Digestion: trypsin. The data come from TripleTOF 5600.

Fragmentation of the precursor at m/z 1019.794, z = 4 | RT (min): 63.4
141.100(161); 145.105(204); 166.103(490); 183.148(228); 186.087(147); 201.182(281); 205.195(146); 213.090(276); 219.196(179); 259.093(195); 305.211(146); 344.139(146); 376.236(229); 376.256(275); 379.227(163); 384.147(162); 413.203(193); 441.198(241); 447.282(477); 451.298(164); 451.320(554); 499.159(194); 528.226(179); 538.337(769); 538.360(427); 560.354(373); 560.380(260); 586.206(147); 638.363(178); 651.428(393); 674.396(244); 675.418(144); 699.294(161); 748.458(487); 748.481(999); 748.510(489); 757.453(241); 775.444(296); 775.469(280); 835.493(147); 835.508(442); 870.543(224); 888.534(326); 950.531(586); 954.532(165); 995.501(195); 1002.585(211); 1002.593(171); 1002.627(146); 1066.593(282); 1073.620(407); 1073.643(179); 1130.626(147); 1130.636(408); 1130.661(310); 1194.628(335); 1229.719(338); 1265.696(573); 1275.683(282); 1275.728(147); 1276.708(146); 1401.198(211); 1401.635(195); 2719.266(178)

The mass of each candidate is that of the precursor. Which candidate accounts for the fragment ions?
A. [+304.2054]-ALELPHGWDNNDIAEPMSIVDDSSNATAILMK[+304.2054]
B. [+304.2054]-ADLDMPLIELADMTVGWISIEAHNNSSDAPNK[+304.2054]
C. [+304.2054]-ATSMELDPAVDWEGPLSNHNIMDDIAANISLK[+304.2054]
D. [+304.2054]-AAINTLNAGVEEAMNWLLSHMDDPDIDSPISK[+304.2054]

D = [+304.2054]-AAINTLNAGVEEAMNWLLSHMDDPDIDSPISK[+304.2054]. For the b and y ions, the match counts are 2 for A, 2 for B, 3 for C and 18 for D.

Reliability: confident
Assigned peaks:
| m/z | ion |
|---|---|
| 748.481 | y4 |
| 950.531 | y6 |
| 451.320 | y1 |
| 447.282 | b2 |
| 835.508 | y5 |
| 538.360 | y2 |
| 1130.636 | b9 |
| 1073.620 | b8 |
| 651.428 | y3 |
| 1229.719 | b10 |
| 888.534 | b6 |
| 775.469 | b5 |
| 376.256 | b1 |
| 560.380 | b3 |
| 441.198 | int. DPDI |
| 757.453 | b5-H2O |
| 870.543 | b6-H2O |
| 1002.585 | b7 |
| 1401.198 | b23++ |
| 259.093 | int. EE |
| 499.159 | int. HMDD |
| 413.203 | int. IDSP |
| 528.226 | int. PDIDS |
| 638.363 | y9++ |
| 186.087 | int. NA |
| 1275.728 | y9 |
| 305.211 | cleaved tag |